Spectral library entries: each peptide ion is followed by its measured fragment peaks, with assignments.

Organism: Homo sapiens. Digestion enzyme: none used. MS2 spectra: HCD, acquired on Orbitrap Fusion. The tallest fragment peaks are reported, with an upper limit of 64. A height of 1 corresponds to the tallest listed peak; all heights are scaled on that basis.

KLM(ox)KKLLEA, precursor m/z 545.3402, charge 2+
#1 84.044 0.04 immonium E-H2O
#2 84.081 1.00 immonium K-NH3
#3 86.096 0.35 immonium L/I
#4 90.055 0.05 y1
#5 101.107 0.06 a1
#6 129.102 0.78
#7 155.082 0.04
#8 173.480 0.08
#9 180.102 0.04
#10 195.113 0.04
#11 197.165 0.14
#12 199.180 0.03
#13 201.087 0.38 y2-H2O
#14 212.140 0.08
#15 214.192 0.04 a2
#16 215.139 0.07
#17 219.098 0.07 y2
#18 224.176 0.05 b2-H2O
#19 225.160 0.04 b2-NH3
#20 227.176 0.03
#21 242.186 0.04 b2
#22 243.134 0.09
#23 257.198 0.05
#24 276.138 0.06
#25 325.224 0.04 b3-CH4SO
#26 404.295 0.05
#27 422.296 0.07
#28 435.308 0.04
#29 436.293 0.14 b7^2
#30 453.319 0.09 b4-CH4SO
#31 459.811 0.04
#32 460.805 0.03
#33 468.816 0.09
#34 477.815 0.05
#35 481.293 0.05 y8^2
#36 486.818 0.04
#37 491.809 0.05 b8-H2O^2
#38 500.815 0.27 b8^2
#39 504.828 0.07
#40 509.821 0.10
#41 513.340 0.37 prec-CH4SO^2
#42 517.317 0.08 b4
#43 536.334 0.11 prec-H2O^2
#44 536.828 0.11 prec-NH3^2
#45 548.392 0.04
#46 566.404 0.09
#47 573.361 0.06 y5
#48 630.400 0.04
#49 676.486 0.04
#50 679.486 0.06
#51 694.497 0.05 b6-CH4SO
#52 695.445 0.04
#53 701.456 0.06 y6
#54 743.486 0.04
#55 758.495 0.06 b6
#56 759.442 0.04
#57 784.495 0.07 y7-CH4SO
#58 807.581 0.09 b7-CH4SO
#59 808.523 0.04
#60 848.490 0.10 y7
#61 871.578 0.10 b7
#62 872.524 0.03
#63 897.576 0.04 y8-CH4SO
#64 961.575 0.06 y8
Estimated confidence: firm

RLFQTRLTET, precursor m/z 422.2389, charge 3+
#1 101.071 0.02 immonium Q
#2 102.055 0.18 y1-H2O
#3 112.087 0.06 immonium R-NH3
#4 115.086 0.04
#5 120.065 0.41 y1
#6 120.081 0.14 immonium F
#7 129.102 0.02
#8 130.050 0.04
#9 140.082 0.02
#10 146.599 0.02
#11 146.607 0.03
#12 146.616 0.04
#13 146.625 0.02
#14 157.108 0.05
#15 183.149 0.03
#16 185.092 0.02
#17 213.087 0.09
#18 225.171 0.11
#19 231.098 0.08 y2-H2O
#20 241.130 0.03
#21 242.198 0.06 a2
#22 253.166 0.03 b2-NH3
#23 270.193 0.11 b2
#24 389.266 0.05 a3
#25 393.226 0.03 b6-NH3^2
#26 395.557 0.02
#27 400.234 0.02 b3-NH3
#28 401.738 0.15 b6^2
#29 404.557 0.02
#30 410.232 0.11
#31 416.235 0.66 prec-H2O^3
#32 417.261 0.11 b3
#33 434.287 0.08
#34 444.284 0.04
#35 458.280 0.04 b7^2
#36 472.793 0.02
#37 486.294 0.04
#38 486.795 0.05
#39 491.287 0.03
#40 494.806 0.12
#41 499.799 0.16 b8-H2O^2
#42 508.804 0.21 b8^2
#43 517.323 0.03 a4
#44 528.294 0.02 b4-NH3
#45 537.315 0.06
#46 545.320 0.06 b4
#47 550.322 0.02
#48 550.816 0.05
#49 551.313 0.08
#50 559.328 0.30
#51 564.320 0.07 b9-H2O^2
#52 573.326 1.00 b9^2
#53 582.331 0.08
#54 601.340 0.02
#55 618.372 0.02 a5
#56 628.356 0.02 b5-H2O
#57 645.383 0.02
#58 646.368 0.05 b5
#59 663.393 0.05
#60 720.388 0.02 y6
#61 757.446 0.02
#62 785.440 0.04 b6-NH3
#63 848.460 0.02
#64 870.529 0.02
Estimated confidence: firm

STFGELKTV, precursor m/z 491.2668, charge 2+
#1 84.044 0.03 immonium E-H2O
#2 84.081 0.17 immonium K-NH3
#3 86.096 0.23 immonium L/I
#4 98.060 0.12
#5 102.055 0.05 immonium E
#6 110.071 0.05
#7 116.071 0.42
#8 118.086 0.15 y1
#9 120.081 1.00 immonium F
#10 129.102 0.70
#11 136.076 0.07
#12 143.082 0.25
#13 161.092 0.34 a2
#14 169.134 0.05
#15 171.077 0.08 b2-H2O
#16 173.129 0.03
#17 173.484 0.03
#18 177.102 0.05 int(FG-CO)
#19 185.129 0.03
#20 187.072 0.06 int(GE)
#21 189.087 0.38 b2
#22 201.124 0.03 y2-H2O
#23 205.097 0.15 int(FG)
#24 217.137 0.03
#25 219.134 0.23 y2
#26 221.129 0.10
#27 230.150 0.02 int(KT)
#28 242.187 0.18 int(LK)
#29 300.156 0.06 int(GEL)
#30 306.145 0.03 int(TFG)
#31 318.145 0.15 b3-H2O
#32 329.219 0.03 y3-H2O
#33 334.140 0.20 int(FGE)
#34 347.229 0.14 y3
#35 397.227 0.28 y7^2
#36 419.230 0.03
#37 428.251 0.05 int(GELK)
#38 432.728 0.05 b8^2
#39 434.712 0.03
#40 447.225 0.08 int(FGEL)
#41 447.751 0.03 y8^2
#42 460.314 0.12 y4
#43 468.264 0.03
#44 473.256 0.03
#45 482.262 0.34 prec-H2O^2
#46 504.210 0.03 b5-H2O
#47 522.221 0.04 b5
#48 529.299 0.07
#49 575.320 0.05
#50 589.357 0.07 y5
#51 599.283 0.03
#52 617.294 0.03 b6-H2O
#53 628.368 0.04 y6-H2O
#54 635.305 0.06 b6
#55 646.378 0.44 y6
#56 676.367 0.08
#57 683.384 0.02
#58 701.395 0.04
#59 736.400 0.05
#60 763.399 0.11 b7
#61 775.436 0.03 y7-H2O
#62 793.446 0.56 y7
#63 846.438 0.03 b8-H2O
#64 864.448 0.17 b8
Estimated confidence: firm

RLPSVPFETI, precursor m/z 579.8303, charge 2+
#1 84.081 0.08
#2 86.096 0.46 immonium L/I
#3 102.055 0.04 immonium E
#4 120.081 0.07 immonium F
#5 129.102 0.11
#6 132.102 0.16 y1
#7 187.144 0.07
#8 188.071 0.05
#9 199.181 0.18
#10 215.139 0.06 y2-H2O
#11 217.134 0.11
#12 225.171 0.07
#13 227.176 0.12
#14 233.150 0.36 y2
#15 245.129 0.10
#16 252.134 0.04
#17 253.166 0.05 b2-NH3
#18 270.193 0.07 b2
#19 288.203 0.08
#20 302.085 0.05
#21 319.111 0.29
#22 367.198 0.05
#23 374.171 0.14 int(PFE)
#24 387.174 0.06
#25 387.272 0.10
#26 415.169 0.27
#27 432.196 0.14
#28 454.277 0.10 b4
#29 460.191 0.16
#30 463.759 0.06 b8^2
#31 472.241 0.04
#32 475.219 0.05 int(PFET)
#33 488.272 0.07
#34 505.277 0.06 b9-H2O^2
#35 514.283 0.30 b9^2
#36 518.309 0.09
#37 521.333 0.04
#38 523.335 0.04
#39 525.351 0.37 a5
#40 530.338 0.68
#41 545.279 0.07
#42 553.346 0.88 b5
#43 561.819 0.06
#44 570.825 0.27 prec-H2O^2
#45 573.275 0.44
#46 585.325 1.00
#47 588.304 0.05 y5-H2O
#48 606.314 0.36 y5
#49 642.325 0.08
#50 698.408 0.12
#51 703.390 0.06
#52 744.477 0.06
#53 769.472 0.16 a7
#54 772.472 0.10
#55 797.466 0.22 b7
#56 802.457 0.08
#57 811.483 0.06
#58 816.473 0.09
#59 898.514 0.20 a8
#60 915.541 0.14
#61 926.509 0.58 b8
#62 929.557 0.04
#63 1009.547 0.06 b9-H2O
#64 1027.556 0.13 b9
Estimated confidence: firm

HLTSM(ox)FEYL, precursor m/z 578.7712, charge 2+
#1 84.044 0.06 immonium E-H2O
#2 84.081 0.19
#3 86.096 0.28 immonium L/I
#4 102.055 0.11 immonium E
#5 110.071 0.19 immonium H
#6 119.049 0.04
#7 120.081 0.29 immonium F
#8 129.102 0.28
#9 132.102 0.22 y1
#10 136.075 0.83 immonium Y
#11 143.118 0.04
#12 167.081 0.03
#13 173.128 0.10
#14 173.480 0.06
#15 195.076 0.03
#16 201.123 0.06
#17 223.155 0.12 a2
#18 251.150 0.20 b2
#19 255.145 0.04
#20 259.075 0.06
#21 277.118 0.06 int(FE)
#22 284.631 0.04 b5-H2O^2
#23 295.165 0.43 y2
#24 352.198 0.07 b3
#25 399.693 0.06
#26 402.213 0.05
#27 421.220 0.08 b4-H2O
#28 431.692 0.21 b7^2
#29 439.229 0.07 b4
#30 466.277 0.09
#31 499.227 0.04
#32 512.850 0.04
#33 513.224 0.33 b8^2
#34 515.298 0.03
#35 521.855 0.03
#36 541.395 0.03
#37 568.255 0.05 b5-H2O
#38 569.764 0.11 prec-H2O^2
#39 569.882 0.05
#40 576.525 0.03
#41 584.944 0.04
#42 586.265 0.29 b5
#43 594.383 0.04
#44 596.088 0.04
#45 596.632 0.04
#46 597.610 0.04
#47 597.882 0.05
#48 598.981 0.04
#49 599.452 0.06
#50 600.655 0.04
#51 602.251 0.04
#52 616.160 0.03
#53 634.050 0.05
#54 658.167 0.03
#55 705.338 0.05 a6
#56 716.372 0.04
#57 733.332 0.24 b6
#58 798.377 0.09 b7-CH4SO
#59 834.380 0.06 a7
#60 842.259 0.04
#61 844.365 0.04 b7-H2O
#62 862.376 1.00 b7
#63 879.435 0.04
#64 1025.438 0.33 b8
Estimated confidence: firm

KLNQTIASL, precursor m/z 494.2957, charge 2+
#1 84.044 0.05 immonium Q-NH3
#2 84.081 0.24 immonium K-NH3
#3 86.096 1.00 immonium L/I
#4 101.071 0.04 immonium Q
#5 129.102 0.18
#6 131.081 0.05 int(AS-CO)
#7 132.102 0.66 y1
#8 155.118 0.04
#9 157.134 0.12 int(IA-CO)
#10 159.076 0.14 int(AS)
#11 173.128 0.20
#12 183.113 0.04
#13 185.129 0.10 int(IA)
#14 187.144 0.06 int(TI-CO)
#15 191.103 0.03
#16 197.165 0.03
#17 199.181 0.06
#18 201.124 0.11 y2-H2O
#19 215.139 0.04 int(TI)
#20 219.134 0.79 y2
#21 227.176 0.03
#22 229.118 0.04
#23 233.150 0.04
#24 242.186 0.04 b2
#25 243.109 0.08 int(NQ)
#26 272.161 0.09 y3-H2O
#27 284.166 0.04 b5-H2O^2
#28 290.172 0.16 y3
#29 293.172 0.03 b5^2
#30 309.120 0.04
#31 326.146 0.08 int(NQT-H2O)
#32 335.716 0.03
#33 339.203 0.03 b3-NH3
#34 344.157 0.04 int(NQT)
#35 349.714 0.03 b6^2
#36 356.230 0.04 b3
#37 373.256 0.03
#38 385.233 0.06 b7^2
#39 419.744 0.06 b8-H2O^2
#40 420.238 0.04 b8-NH3^2
#41 428.749 0.13 b8^2
#42 439.231 0.06
#43 467.262 0.03 b4-NH3
#44 476.286 0.06
#45 484.289 0.07 b4
#46 485.291 0.31 prec-H2O^2
#47 550.300 0.03
#48 567.326 0.09 b5-H2O
#49 568.314 0.04 b5-NH3
#50 585.337 0.17 b5
#51 670.425 0.04 a6
#52 680.410 0.06 b6-H2O
#53 681.401 0.04
#54 698.421 0.44 b6
#55 727.411 0.03
#56 741.463 0.04 a7
#57 751.447 0.05 b7-H2O
#58 752.436 0.04 b7-NH3
#59 755.405 0.09
#60 761.438 0.04
#61 769.457 0.72 b7
#62 803.429 0.07
#63 838.477 0.11 b8-H2O
#64 856.488 0.38 b8
Estimated confidence: firm